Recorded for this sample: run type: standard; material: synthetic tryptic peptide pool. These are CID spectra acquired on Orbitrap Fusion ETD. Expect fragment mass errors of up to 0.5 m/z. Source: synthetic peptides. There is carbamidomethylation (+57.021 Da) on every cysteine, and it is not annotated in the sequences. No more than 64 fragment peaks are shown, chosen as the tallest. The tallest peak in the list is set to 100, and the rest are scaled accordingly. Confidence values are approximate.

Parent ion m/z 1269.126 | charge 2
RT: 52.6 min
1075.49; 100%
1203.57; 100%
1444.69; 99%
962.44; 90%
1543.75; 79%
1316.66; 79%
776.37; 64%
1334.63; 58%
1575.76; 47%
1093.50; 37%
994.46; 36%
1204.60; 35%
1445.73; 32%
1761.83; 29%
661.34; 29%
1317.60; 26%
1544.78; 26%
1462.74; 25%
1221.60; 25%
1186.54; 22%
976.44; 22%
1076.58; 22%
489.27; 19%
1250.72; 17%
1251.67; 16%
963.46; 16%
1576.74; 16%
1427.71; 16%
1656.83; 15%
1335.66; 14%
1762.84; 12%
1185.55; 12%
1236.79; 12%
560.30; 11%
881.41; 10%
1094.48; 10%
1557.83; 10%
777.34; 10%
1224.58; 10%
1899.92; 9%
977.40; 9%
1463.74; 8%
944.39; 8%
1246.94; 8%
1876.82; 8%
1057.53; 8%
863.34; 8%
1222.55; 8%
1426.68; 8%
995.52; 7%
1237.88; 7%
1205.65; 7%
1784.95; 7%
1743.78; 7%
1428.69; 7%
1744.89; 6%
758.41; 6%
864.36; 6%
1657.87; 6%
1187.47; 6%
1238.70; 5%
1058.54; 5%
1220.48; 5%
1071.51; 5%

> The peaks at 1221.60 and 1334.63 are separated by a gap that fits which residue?
Taking the difference yields 113.03, in agreement with leucine or isoleucine (L/I), residue mass 113.08.

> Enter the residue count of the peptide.
It has 21 residues.

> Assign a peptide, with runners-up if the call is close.
TMYLEDQIVQLQLWDTAGQER - high, 99%

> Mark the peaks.
1075.49 y9, 1203.57 y10, 1444.69 y12, 962.44 y8, 1543.75 y13, 1316.66 y11, 776.37 y7, 1334.63 b11, 1575.76 b13, 1093.50 b9, 994.46 b8, 1204.60 y10 isotope, 1445.73 y12 isotope, 1761.83 b14, 661.34 y6, 1544.78 y13 isotope, 1462.74 b12, 1221.60 b10, 1186.54 y10-NH3, 976.44 b8-H2O, 489.27 y4, 963.46 y8 isotope, 1576.74 b13 isotope, 1427.71 y12-NH3, 1656.83 y14, 1335.66 b11 isotope, 1762.84 b14 isotope, 1185.55 y10-H2O, 560.30 y5, 881.41 b7, 1094.48 b9 isotope, 1557.83 b13-H2O, 777.34 y7 isotope, 1899.92 y16, 1463.74 b12 isotope, 944.39 y8-H2O, 1876.82 b15, 1057.53 y9-H2O, 863.34 b7-H2O, 1222.55 b10 isotope, 1426.68 y12-H2O, 995.52 b8 isotope, 1784.95 y15, 1743.78 b14-H2O, 1428.69 y12-NH3 isotope, 758.41 y7-H2O, 1657.87 y14 isotope, 1187.47 y10-NH3 isotope, 1071.51 y18^2

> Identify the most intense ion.
m/z 1075.49 is labelled y9, which refers to the last 9 residues (LWDTAGQER), charge 1+.

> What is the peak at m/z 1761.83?
Identity of m/z 1761.83: b14 - the first 14 residues (TMYLEDQIVQLQLW), charge 1+.